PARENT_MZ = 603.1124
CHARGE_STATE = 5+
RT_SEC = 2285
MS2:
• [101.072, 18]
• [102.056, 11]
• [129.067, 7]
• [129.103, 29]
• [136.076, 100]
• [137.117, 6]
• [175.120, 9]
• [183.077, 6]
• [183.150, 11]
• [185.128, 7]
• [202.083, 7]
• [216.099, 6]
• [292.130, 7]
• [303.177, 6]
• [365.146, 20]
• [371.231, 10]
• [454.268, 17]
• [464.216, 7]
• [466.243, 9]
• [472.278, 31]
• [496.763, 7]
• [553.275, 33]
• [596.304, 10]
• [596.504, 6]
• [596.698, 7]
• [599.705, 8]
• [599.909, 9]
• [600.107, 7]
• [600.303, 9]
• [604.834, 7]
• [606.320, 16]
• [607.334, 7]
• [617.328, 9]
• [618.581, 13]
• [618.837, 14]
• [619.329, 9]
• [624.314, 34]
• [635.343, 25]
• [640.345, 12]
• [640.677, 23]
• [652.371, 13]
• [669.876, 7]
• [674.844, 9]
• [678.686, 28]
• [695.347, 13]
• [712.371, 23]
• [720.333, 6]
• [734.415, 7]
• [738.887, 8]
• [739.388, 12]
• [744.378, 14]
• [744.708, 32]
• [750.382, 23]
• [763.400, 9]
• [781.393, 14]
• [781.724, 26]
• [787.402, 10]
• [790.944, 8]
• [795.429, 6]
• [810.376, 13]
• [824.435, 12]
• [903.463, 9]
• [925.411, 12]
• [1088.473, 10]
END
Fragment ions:
606.320  y5
734.415  y6 +K
674.844  y11^2
738.887  y12^2 +K
795.429  y13^2 +I
903.463  y15^2 +SE
640.345  y16^3 +L
678.686  y17^3 +D
712.371  y18^3 +T
750.382  y19^3 +N
371.231  b3 +KEL
472.278  b4 +T
635.343  b5 +Y
763.400  b6 +Q
129.103  y1-18
454.268  b4-18
617.328  b5-18
599.705  prec-17^5
101.072  Q immonium
102.056  E immonium
136.076  Y immonium
599.909  prec-17^5 iso1
600.107  prec-17^5 iso2
600.303  prec-17^5 iso3
640.677  y16^3 iso1
739.388  y12^2 iso1
Proposed sequence: KELTYQNTDLSEIKEEEQVKSTDRK, probability 99%
Mods: none; Molecular formula: C127H211N35O49; Precursor mass error: +5.3 ppm; Share of listed intensity explained: 51%; Bonds covered: 13 of 24; Taxon: Homo sapiens; Precursor neutral mass: 3010.526 Da; Order taken from the database: K1-L3, S11-E12, E15-V19, S21-K25
Probable second peptide in the scan: NSYVAGQYDDAASYQR, 3+, precursor 603.27. Ions: y1 175.120, b2 202.083, y2 303.177, b3 365.146, b4 464.216, y3 466.243, y4 553.275, y5 624.314, y6 695.347, b7 720.333, y7 810.376, y9 1088.473

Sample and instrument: Biological source: Homo sapiens. Conditions of this sample: extract: whole proteome; method: triplex SILAC (light/medium/heavy), basic reversed-phase fractionation, Q Exactive; silac mix: light DMSO, medium lenalidomide 1 uM, heavy lenalidomide 10 uM; fraction: 13. Digested with trypsin. MS2 fragmentation method: HCD.